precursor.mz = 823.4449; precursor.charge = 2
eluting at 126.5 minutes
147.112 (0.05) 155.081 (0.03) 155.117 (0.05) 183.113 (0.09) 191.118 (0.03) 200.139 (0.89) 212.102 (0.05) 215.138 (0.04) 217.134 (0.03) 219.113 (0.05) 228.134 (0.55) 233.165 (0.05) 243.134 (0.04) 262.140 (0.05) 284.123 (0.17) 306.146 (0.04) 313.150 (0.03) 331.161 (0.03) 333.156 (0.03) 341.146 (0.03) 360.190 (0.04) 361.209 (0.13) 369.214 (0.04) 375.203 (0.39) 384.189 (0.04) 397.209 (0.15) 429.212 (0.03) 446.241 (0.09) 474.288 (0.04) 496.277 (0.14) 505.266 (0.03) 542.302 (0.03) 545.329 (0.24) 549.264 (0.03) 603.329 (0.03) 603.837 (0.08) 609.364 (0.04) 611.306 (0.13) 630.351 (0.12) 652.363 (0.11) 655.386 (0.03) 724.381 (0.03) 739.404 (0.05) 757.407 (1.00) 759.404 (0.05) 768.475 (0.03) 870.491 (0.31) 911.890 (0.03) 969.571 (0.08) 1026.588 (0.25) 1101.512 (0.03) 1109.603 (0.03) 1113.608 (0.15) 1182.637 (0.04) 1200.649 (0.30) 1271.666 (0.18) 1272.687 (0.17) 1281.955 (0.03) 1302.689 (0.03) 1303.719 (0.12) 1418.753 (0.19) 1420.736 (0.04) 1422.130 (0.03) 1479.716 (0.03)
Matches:
* NIFASSGVIPDALVDK	firm
Modifications: none | Calculated monoisotopic mass: 1644.8723 Da | Precursor mass error: +1.8 ppm | Cleavages seen: 13 of 15 | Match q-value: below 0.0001 | Protein match: General secretion pathway protein GspC (B9G79_10880, A0A1Z3N986) | Taxon: Bdellovibrio bacteriovorus | Observed mass: 1644.875 Da | Order not shown by the fragments: N1-I2, P10-D11
Matched peaks:
y1 147.112
y2 262.140
y3 361.209
y4 474.288
y5 545.329
y7 757.407
y8 870.491
y9 969.571
y10 1026.588
y11 1113.608
y12 1200.649
y14 1418.753
b2 228.134
b3 375.203
b4 446.241
y7-H2O 739.404
y12-H2O 1182.637
b4-NH3 429.212
a2 200.139
int(FA-CO) 191.118
int(FA) 219.113
int(PDA) 284.123
int(FAS) 306.146
int(SSGV) 331.161
int(IPDA) 397.209
int(PDALV) 496.277
int(PDALVD) 611.306

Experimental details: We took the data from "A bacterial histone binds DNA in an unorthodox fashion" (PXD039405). Sample details: organism: Bdellovibrio bacteriovorus; material: cells; extract: whole cell extract; method: Q Exactive, HCD, 120 min gradient. Proteins were proteolysed with trypsin. Frag. method: HCD.